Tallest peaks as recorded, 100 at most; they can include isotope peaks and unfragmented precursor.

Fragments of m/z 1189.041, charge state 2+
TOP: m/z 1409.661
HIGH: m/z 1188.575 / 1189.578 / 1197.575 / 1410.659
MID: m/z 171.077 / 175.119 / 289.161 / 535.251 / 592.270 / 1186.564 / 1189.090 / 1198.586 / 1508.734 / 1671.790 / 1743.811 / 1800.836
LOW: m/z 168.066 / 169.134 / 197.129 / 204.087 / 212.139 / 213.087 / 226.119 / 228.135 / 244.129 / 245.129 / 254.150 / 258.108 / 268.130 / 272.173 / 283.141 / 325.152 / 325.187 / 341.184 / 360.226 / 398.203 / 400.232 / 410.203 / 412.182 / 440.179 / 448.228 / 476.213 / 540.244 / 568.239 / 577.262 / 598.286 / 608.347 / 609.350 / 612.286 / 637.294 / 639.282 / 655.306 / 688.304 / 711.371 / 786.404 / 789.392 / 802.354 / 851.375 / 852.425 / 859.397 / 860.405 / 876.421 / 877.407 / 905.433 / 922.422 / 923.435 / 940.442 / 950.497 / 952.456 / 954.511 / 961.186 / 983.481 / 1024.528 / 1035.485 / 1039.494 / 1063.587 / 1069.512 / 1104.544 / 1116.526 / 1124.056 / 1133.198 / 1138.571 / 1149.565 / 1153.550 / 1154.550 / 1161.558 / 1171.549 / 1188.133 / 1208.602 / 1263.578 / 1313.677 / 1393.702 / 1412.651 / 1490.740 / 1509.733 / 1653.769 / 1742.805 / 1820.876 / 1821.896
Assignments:
mz,ion
213.087,b2-H2O
258.108,int. EAG
360.226,y4
412.182,b5-H2O
440.179,int. FEY
577.262,b6
608.347,y6
609.350,y6 iso1
688.304,b7-H2O
852.425,y8
1197.575,y11
1198.586,y11 iso1
1409.661,y13
1410.659,y13 iso1
1490.740,y14-H2O
1508.734,y14
1509.733,y14 iso1
1653.769,y15-H2O
1671.790,y15
1800.836,y16
Proposed sequence: TEAGAFEYVPDPTFEN(deam)FTGGVK (prob. 90%)
Modified residues: deamidation on N16
Molecular formula: C109H153N23O37
Monoisotopic mass: 2376.0798 Da
Intensity explained: 40%
Protein: Plexin-B2 (PLXNB2, O15031)
Observed mass: 2376.067 Da
Residues the ladder does not order: T1-F6, P10-D11, P12-F14, E15-N16, F17-T18, G19-K22

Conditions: The specimen is from Homo sapiens. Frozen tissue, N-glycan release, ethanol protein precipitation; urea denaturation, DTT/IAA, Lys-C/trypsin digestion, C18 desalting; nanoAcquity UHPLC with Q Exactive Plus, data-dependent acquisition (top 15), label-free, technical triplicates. The sample: material: lung tissue; clinical group: lung adenocarcinoma tumor; method: nanoLC-MS/MS, Q Exactive Plus, data-dependent, label-free. Digested with trypsin. Frag. method: HCD.